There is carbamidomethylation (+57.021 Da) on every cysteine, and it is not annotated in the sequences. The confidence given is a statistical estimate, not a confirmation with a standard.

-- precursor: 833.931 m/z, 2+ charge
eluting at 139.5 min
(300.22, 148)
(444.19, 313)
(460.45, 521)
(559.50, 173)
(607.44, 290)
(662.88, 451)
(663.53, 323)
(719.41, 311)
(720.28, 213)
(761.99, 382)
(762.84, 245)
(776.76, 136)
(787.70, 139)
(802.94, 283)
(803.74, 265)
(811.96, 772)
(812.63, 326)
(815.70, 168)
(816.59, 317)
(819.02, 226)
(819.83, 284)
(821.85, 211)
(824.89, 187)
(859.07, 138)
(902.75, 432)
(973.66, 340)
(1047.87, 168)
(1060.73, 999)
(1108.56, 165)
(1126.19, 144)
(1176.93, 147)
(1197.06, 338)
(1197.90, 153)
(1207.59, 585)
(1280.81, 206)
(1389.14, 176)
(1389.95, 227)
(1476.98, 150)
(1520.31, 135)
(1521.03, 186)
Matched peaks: 460.45 -> y_4 | 559.50 -> y_5 | 787.70 -> y_7 | 902.75 -> y_8 | 973.66 -> y_9 | 1060.73 -> y_10 | 1280.81 -> y_12 | 761.99 -> y_14 2+ | 444.19 -> b_4 | 607.44 -> b_5 | 1108.56 -> b_10 | 1207.59 -> b_11 | 824.89 -> prec-H2O 2+
Putative IDs:
- [Carbamyl]-TLEGYSADDLVTVLK, 0.85
Chemical formula: C73H119N17O27 | Bond coverage: 9 of 14 | Observed mass: 1665.847 Da

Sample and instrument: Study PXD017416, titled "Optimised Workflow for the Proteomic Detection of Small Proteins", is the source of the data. The sample derives from Bacillus subtilis subsp. subtilis str. 168. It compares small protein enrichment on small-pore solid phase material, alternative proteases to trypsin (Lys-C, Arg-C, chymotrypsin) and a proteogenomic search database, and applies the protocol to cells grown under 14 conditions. Sample conditions: strain: 168 trp+; material: cells; extract: Lys-C digest; method: LTQ Orbitrap Elite, CID. Enzyme used for proteolysis: trypsin. The peptide ions were fragmented by CID. Fragment m/z values are accurate only to about 0.5.